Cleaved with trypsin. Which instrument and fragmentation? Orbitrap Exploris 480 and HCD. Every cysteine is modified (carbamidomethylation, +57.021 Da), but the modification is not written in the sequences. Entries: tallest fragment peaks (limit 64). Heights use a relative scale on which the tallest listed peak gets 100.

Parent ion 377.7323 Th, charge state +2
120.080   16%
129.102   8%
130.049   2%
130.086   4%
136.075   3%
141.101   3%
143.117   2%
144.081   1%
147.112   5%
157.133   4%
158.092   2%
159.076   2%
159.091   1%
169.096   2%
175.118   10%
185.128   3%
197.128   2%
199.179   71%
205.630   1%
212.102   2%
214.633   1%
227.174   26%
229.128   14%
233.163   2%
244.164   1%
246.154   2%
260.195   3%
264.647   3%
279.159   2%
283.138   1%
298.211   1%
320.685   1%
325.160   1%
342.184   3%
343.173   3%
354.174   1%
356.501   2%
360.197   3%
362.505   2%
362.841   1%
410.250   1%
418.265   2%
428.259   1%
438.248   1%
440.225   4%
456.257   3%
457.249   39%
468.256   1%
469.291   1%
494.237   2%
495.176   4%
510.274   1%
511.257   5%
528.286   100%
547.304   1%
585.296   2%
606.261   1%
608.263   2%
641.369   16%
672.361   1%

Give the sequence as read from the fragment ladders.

A neutral mass of 753.450 Da follows from the precursor at m/z 377.7323 with charge 2+.

Here is the y series, read from the C-terminus and starting from water plus a proton (19.018):
y1 175.118: +156.100 = R
y2 246.154: +71.036 = A
y3 360.197: +114.043 = N
y4 457.249: +97.052 = P
y5 528.286: +71.037 = A
y6 641.369: +113.083 = L/I
MH+ minus the last y ion: 113.09 = L/I

b fragments, read from the N-terminus, starting with one proton (1.007):
b2 227.174: +226.167 = tentatively L/I + L/I
b3 298.211: +71.037 = A

Calculated mass 753.450 Da; matched peptide LIAPNAR. These steps cannot tell L from I.

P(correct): 99%
Peak labels: 141.101 [int. AP-CO], 157.133 [int. IA-CO], 158.092 [y1-NH3], 169.096 [int. AP], 175.118 [y1], 185.128 [int. IA], 199.179 [a2], 212.102 [int. PN], 227.174 [b2], 229.128 [y4^2], 246.154 [y2], 264.647 [y5^2], 283.138 [int. APN], 298.211 [b3], 342.184 [y3-H2O], 343.173 [y3-NH3], 354.174 [int. APNA], 360.197 [y3], 440.225 [y4-NH3], 457.249 [y4], 511.257 [y5-NH3], 528.286 [y5], 641.369 [y6]